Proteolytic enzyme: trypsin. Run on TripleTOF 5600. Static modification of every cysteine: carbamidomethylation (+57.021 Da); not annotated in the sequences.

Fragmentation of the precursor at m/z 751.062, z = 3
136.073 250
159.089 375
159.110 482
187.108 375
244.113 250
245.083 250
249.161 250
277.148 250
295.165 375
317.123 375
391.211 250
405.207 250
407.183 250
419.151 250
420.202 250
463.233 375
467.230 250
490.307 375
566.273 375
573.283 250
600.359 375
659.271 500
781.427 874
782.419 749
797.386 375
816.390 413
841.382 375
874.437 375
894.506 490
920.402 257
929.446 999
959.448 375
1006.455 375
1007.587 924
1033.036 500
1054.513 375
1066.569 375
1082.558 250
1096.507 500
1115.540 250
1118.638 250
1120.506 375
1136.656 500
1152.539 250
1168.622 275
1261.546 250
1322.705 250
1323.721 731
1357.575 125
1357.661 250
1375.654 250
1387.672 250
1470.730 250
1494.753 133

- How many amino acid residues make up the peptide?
  It contains 19 residues.

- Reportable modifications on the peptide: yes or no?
  Negative.

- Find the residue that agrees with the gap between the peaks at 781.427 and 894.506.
  Subtraction gives 113.079, which matches the residue mass of leucine or isoleucine (L/I) (113.084).

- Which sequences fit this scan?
  SVNGKENSIWELLYQSQKK
Reliability: confident

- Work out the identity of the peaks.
  m/z 136.073: immonium Y
m/z 159.089: immonium W
m/z 159.110: a2
m/z 187.108: b2
m/z 391.211: y6(2+)
m/z 490.307: y4
m/z 781.427: y6
m/z 816.390: b8
m/z 874.437: y14-18(2+)
m/z 894.506: y7
m/z 1007.587: y8
m/z 1033.036: y17(2+)
m/z 1082.558: y18(2+)
m/z 1115.540: b10
m/z 1118.638: y9-18
m/z 1322.705: y10
m/z 1357.661: b12
m/z 1470.730: b13

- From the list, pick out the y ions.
  y4, y6, y7, y8, y10, y17 and y18.

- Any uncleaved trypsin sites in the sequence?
  Cleavage did not occur after K5 and K18; the total is 2.